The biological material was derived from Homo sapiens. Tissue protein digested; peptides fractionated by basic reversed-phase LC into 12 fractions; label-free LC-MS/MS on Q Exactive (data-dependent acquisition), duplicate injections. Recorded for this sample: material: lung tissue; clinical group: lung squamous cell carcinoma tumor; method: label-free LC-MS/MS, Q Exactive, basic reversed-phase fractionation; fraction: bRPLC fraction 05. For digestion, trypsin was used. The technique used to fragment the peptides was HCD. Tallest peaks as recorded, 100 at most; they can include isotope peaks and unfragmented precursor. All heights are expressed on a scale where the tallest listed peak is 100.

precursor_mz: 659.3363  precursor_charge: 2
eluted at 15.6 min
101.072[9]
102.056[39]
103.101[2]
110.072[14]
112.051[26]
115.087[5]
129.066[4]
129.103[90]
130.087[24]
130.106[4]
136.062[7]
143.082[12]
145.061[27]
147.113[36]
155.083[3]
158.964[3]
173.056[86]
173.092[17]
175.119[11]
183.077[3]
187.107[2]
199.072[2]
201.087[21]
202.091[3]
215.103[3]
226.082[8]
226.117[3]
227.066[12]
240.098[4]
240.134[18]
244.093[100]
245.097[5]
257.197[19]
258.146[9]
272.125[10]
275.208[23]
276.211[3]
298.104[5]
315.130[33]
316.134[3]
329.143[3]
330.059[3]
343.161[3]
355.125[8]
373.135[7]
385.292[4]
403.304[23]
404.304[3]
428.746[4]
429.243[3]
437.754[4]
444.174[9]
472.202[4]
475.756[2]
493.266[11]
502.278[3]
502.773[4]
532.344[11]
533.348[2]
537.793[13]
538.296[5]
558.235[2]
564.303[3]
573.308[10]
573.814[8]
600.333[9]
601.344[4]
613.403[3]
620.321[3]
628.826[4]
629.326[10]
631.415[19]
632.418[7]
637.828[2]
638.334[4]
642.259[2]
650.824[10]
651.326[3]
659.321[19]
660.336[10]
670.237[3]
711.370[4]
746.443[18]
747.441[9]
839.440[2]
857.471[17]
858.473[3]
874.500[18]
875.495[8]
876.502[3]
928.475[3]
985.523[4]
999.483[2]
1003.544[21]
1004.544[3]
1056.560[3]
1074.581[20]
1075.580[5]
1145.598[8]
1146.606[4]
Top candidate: [Carbamyl]-EAAEQDVEKKK
Probability correct: 0.99
Formula: C54H92N16O22 | Theoretical neutral mass: 1316.6572 Da | Intensity explained: 81% | Bond coverage: 10 of 10 | Protein: Large ribosomal subunit protein eL13 (RPL13, P26373) | Location: 201-211 | Taxon: Homo sapiens
Annotated peaks:
- 101.072: imm. Q
- 102.056: imm. E
- 115.087: internal AA-CO
- 129.103: y1-H2O
- 130.087: y1-NH3
- 130.106: y1-H2O 13C
- 143.082: internal AA
- 145.061: a1
- 147.113: y1
- 173.056: b1
- 173.092: internal AE-CO
- 183.077: internal AE-H2O
- 187.107: internal DV-CO
- 201.087: internal AE
- 202.091: internal AE 13C
- 215.103: internal DV
- 226.082: b2-H2O
- 240.134: internal EK-H2O
- 244.093: b2
- 245.097: b2 13C
- 257.197: y2-H2O
- 258.146: internal EK
- 272.125: internal AAE
- 275.208: y2
- 276.211: y2 13C
- 315.130: b3
- 316.134: b3 13C
- 329.143: internal AEQ
- 343.161: internal QDV
- 355.125: internal EQD-H2O
- 373.135: internal EQD
- 385.292: y3-H2O
- 403.304: y3
- 404.304: y3 13C
- 428.746: y7-H2O 2+
- 437.754: y7 2+
- 444.174: b4
- 472.202: internal EQDV
- 493.266: y8-H2O 2+
- 502.278: y8 2+
- 532.344: y4
- 533.348: y4 13C
- 537.793: y9 2+
- 538.296: y9 2+ 13C
- 564.303: y10-H2O 2+
- 573.308: y10 2+
- 573.814: y10 2+ 13C
- 613.403: y5-H2O
- 631.415: y5
- 632.418: y5 13C
- 650.824: precursor-NH3 2+
- 651.326: precursor-NH3 2+ 13C
- 670.237: b6-NH3
- 746.443: y6
- 747.441: y6 13C
- 857.471: y7-NH3
- 858.473: y7-NH3 13C
- 874.500: y7
- 1003.544: y8
- 1004.544: y8 13C
- 1074.581: y9
- 1075.580: y9 13C